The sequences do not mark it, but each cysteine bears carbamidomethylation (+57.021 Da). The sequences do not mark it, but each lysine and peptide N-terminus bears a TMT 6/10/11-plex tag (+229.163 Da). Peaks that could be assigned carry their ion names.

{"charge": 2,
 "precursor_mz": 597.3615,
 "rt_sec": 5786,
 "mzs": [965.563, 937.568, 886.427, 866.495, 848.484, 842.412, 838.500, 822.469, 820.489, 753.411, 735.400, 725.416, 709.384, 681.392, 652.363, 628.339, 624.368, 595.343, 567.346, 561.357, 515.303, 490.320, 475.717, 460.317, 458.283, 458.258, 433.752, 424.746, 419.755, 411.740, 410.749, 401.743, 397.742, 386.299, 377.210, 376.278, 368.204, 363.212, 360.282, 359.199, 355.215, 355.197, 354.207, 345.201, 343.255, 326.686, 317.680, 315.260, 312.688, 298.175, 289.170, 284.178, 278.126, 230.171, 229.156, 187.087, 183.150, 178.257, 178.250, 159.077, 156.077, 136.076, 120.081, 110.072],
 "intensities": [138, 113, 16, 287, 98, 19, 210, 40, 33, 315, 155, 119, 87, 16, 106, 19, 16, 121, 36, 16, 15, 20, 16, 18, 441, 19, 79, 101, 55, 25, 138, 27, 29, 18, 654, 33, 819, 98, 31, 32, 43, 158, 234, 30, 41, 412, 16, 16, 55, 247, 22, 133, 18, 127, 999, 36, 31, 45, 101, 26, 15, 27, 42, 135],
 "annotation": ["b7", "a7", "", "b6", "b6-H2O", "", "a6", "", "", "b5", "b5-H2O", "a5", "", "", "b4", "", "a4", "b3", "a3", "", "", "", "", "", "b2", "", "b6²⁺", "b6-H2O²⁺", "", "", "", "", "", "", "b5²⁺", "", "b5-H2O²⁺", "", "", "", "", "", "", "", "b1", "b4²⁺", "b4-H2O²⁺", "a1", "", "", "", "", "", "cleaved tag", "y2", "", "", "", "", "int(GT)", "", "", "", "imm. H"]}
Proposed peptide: LDHGTLVPL
ID confidence: 0.99
Explained intensity: 73% | Cleavages seen: 7 of 8 | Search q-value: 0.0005 | Organism: Desulfitobacterium hafniense

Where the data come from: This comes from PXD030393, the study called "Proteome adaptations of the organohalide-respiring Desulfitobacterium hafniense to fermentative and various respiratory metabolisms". Biological source: Desulfitobacterium hafniense DCB-2. Sample conditions: strain: DCB-2; material: cells; extract: OFF-Gel peptide fraction; fraction: 04. Protease used: trypsin. The spectra come from Orbitrap Fusion Lumos, and fragmentation was by HCD.